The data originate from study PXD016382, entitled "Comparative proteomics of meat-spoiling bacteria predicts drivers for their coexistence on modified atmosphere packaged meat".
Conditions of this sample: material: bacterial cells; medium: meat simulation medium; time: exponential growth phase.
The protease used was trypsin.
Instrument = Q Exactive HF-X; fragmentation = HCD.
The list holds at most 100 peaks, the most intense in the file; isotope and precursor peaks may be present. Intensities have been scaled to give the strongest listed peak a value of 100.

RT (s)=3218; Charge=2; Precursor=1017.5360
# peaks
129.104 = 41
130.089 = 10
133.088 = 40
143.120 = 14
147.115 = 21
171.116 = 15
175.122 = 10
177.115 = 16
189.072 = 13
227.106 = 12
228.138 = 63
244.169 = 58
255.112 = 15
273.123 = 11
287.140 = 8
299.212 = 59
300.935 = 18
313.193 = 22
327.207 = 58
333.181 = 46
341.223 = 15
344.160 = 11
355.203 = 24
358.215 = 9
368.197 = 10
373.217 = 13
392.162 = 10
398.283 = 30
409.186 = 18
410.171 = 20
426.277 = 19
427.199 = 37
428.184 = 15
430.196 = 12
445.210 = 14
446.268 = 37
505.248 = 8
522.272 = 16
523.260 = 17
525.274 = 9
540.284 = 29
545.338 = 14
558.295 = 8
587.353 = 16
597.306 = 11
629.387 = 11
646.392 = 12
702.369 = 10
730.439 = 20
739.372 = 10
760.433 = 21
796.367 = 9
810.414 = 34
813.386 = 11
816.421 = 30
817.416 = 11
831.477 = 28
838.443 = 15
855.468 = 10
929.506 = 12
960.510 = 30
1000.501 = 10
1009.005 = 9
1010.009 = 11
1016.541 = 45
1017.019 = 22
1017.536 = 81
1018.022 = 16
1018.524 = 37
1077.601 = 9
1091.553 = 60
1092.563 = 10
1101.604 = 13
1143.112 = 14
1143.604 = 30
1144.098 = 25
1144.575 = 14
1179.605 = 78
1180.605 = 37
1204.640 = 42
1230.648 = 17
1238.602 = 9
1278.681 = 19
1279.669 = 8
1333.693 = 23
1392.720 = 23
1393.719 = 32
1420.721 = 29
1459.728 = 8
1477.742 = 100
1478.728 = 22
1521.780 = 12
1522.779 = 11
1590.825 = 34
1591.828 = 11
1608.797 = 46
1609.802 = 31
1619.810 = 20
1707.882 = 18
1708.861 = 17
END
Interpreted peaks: 147.115 y1 | 244.169 y2 | 373.217 y3 | 587.353 y5 | 816.421 y7 | 929.506 y8 | 1179.605 y10 | 1278.681 y11 | 1392.720 y12 | 1608.797 y14 | 1707.882 y15 | 171.116 b2 | 228.138 b3 | 327.207 b4 | 426.277 b5 | 855.468 b9 | 129.104 y1-H2O | 130.089 y1-NH3 | 355.203 y3-H2O | 739.372 b8-NH3 | 838.443 b9-NH3 | 143.120 a2 | 299.212 a4 | 398.283 a5 | 1017.536 precursor^2 | 430.196 internal VSEN | 1180.605 y10 13C | 1393.719 y12 13C | 1609.802 y14 13C
Shortlist:
* GIGVVSENVYSINDTIEPK	confident, 99%
Modifications: none; Precursor error: +12.7 ppm; From protein: DNA-directed RNA polymerase subunit beta' (rpoC, A0A2R7ZTM7); Observed mass: 2033.057 Da; Order not shown by the fragments: G1-I2, S6-E7, Y10-S11, N13-D14, T15-I16